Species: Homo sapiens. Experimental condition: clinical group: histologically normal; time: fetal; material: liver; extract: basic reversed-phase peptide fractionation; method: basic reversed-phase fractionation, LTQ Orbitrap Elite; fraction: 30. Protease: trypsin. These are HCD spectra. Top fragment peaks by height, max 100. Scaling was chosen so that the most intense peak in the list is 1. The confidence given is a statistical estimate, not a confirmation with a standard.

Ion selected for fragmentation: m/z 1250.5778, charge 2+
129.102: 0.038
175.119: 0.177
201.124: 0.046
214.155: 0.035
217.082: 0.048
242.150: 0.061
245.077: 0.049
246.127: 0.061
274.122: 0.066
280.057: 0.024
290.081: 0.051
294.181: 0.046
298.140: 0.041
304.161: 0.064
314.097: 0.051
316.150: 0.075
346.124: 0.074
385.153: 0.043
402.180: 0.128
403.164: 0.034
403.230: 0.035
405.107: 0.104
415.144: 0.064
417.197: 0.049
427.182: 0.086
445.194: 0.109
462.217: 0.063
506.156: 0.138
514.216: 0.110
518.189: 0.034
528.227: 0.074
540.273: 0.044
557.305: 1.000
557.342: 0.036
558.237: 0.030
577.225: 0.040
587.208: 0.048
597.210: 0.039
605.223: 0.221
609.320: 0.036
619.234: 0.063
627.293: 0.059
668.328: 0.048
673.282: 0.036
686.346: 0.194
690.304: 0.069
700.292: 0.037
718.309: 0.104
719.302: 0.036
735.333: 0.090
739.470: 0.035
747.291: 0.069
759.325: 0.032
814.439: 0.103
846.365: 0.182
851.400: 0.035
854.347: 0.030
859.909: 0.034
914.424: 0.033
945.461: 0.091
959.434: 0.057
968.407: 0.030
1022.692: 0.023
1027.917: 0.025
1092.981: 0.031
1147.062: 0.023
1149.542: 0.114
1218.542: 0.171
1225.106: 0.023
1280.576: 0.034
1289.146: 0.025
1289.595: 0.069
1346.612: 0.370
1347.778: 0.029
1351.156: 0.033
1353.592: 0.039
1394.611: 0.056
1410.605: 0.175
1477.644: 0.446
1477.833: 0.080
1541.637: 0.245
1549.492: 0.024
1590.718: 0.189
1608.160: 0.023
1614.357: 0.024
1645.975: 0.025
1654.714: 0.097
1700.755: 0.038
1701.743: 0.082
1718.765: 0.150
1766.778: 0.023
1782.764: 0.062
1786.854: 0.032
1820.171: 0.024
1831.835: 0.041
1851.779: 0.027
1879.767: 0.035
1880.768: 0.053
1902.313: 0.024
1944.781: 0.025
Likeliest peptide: VTDEC[Carbamidomethyl]IQIM[Oxidation]GGMGFMKEPGVER
Assignment confidence: tentative, 55%
Also possible: VTDEC[Carbamidomethyl]IQIMGGM[Oxidation]GFMKEPGVER (doubtful, 35%); VTDEC[Carbamidomethyl]IQIMGGMGFM[Oxidation]KEPGVER (doubtful, 10%)
Same sequence; the site is what is uncertain.
Protein: Very long-chain specific acyl-CoA dehydrogenase, mitochondrial (ACADVL, P49748); Location: 429-450; Observed mass: 2499.141 Da
What each peak is (best match): y_1 at 175.12, y_2 at 304.16, y_3 at 403.23, y_5 at 557.31, y_6 at 686.35, y_7 at 814.44, b_2 at 201.12, b_3 at 316.15, b_4 at 445.19, b_5 at 605.22, b_6 at 718.31, b_7 at 846.37, y_5-17 at 540.27, b_3-18 at 298.14, b_4-18 at 427.18, b_5-18 at 587.21, b_6-18 at 700.29, a_4 at 417.20, a_5 at 577.23, int(TDE) at 346.12, int(EC[Carbamidomethyl]I-18) at 385.15, int(C[Carbamidomethyl]IQ) at 402.18, int(EC[Carbamidomethyl]I) at 403.16, int(DEC[Carbamidomethyl]) at 405.11, int(TDEC[Carbamidomethyl]) at 506.16, int(DEC[Carbamidomethyl]I) at 518.19